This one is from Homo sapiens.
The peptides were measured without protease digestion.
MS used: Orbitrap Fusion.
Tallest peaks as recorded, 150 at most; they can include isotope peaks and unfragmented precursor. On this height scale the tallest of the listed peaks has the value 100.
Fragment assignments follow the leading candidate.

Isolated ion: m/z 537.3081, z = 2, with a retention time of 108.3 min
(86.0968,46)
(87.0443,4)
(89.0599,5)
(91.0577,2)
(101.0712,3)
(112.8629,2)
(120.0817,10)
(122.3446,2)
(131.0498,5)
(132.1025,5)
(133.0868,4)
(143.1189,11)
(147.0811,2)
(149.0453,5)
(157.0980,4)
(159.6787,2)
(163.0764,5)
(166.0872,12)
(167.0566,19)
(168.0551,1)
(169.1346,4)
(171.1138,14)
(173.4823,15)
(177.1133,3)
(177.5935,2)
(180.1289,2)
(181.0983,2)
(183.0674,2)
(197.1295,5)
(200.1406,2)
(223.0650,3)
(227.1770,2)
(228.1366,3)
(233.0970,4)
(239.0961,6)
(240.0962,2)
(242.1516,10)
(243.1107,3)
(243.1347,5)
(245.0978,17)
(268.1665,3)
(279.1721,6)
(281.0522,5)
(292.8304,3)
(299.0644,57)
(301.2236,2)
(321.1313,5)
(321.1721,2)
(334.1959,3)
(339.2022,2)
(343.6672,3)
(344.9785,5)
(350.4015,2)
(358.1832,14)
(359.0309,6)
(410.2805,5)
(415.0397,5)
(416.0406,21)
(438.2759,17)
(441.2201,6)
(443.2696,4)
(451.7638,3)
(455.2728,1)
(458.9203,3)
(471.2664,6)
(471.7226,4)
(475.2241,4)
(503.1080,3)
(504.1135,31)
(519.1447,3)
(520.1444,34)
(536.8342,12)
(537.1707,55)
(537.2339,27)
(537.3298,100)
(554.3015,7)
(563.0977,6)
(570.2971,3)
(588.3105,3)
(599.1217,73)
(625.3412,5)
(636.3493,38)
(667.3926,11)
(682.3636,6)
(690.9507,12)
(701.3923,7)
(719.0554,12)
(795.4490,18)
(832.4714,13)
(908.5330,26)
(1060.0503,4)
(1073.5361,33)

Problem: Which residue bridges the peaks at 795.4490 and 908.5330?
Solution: gap=113.0840; residue=leucine or isoleucine (L/I); residue mass=113.0841

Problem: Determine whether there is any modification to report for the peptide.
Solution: The answer is yes: oxidation on M7.

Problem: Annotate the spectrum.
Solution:
mz,ion
166.0872,y1
279.1721,y2
636.3493,y5
832.4714,y7
171.1138,b2
242.1516,b3
339.2022,b4
438.2759,b5
682.3636,b7
795.4490,b8
908.5330,b9
143.1189,a2
410.2805,a5
268.1665,APV internal
358.1832,PM[Oxidation]I internal
441.2201,PVPM[Oxidation] internal
471.2664,PM[Oxidation]II internal
554.3015,PVPM[Oxidation]I internal
667.3926,PVPM[Oxidation]II internal
86.0968,imm. L/I
120.0817,imm. F

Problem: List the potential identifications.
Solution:
- GLAPVPM[Oxidation]IIF (0.99)

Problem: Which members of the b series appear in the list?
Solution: b2, b3, b4, b5, b7, b8 and b9.

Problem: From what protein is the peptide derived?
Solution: Uroporphyrinogen decarboxylase (UROD, P06132), residues 252 to 261.

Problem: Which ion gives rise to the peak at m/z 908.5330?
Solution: m/z 908.5330 = b9; the first 9 residues (GLAPVPMII), charge 1+.

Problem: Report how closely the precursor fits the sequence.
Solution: The calculated m/z equals 537.3068; accordingly, the error equals +2.4 ppm.